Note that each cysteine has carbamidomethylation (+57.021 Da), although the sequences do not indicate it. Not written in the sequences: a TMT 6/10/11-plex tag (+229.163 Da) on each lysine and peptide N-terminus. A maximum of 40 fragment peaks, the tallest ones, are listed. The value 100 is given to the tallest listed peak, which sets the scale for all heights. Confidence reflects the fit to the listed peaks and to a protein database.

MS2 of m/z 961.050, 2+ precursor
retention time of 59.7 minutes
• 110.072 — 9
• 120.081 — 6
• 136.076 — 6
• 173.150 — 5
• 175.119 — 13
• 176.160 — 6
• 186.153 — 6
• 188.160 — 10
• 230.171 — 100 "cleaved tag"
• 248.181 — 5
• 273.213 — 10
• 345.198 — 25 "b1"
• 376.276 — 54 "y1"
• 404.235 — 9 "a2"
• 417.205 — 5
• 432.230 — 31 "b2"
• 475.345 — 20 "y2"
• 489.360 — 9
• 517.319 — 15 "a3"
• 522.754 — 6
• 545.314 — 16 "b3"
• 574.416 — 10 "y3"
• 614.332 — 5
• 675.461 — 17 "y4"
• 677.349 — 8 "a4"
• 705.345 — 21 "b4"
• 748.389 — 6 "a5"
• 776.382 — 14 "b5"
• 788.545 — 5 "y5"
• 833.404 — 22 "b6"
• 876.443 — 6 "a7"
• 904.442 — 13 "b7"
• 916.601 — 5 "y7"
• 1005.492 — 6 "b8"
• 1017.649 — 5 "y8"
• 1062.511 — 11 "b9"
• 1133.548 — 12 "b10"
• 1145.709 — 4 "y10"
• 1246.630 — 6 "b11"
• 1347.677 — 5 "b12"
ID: DSICAGATGAITVVK [confident, 99%]
Modifications: only the fixed ones
Elemental formula: C77[13C]8H147N19[15N]2O26S
Matched intensity: 82%
Backbone bonds with an ion: 14 of 14
Organism: Mus musculus
Order not shown by the fragments: none

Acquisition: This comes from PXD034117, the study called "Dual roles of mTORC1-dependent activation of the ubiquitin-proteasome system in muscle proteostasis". Species: Mus musculus. Experimental condition: material: skeletal muscle. Proteins were proteolysed with trypsin. Instrument = Q Exactive HF.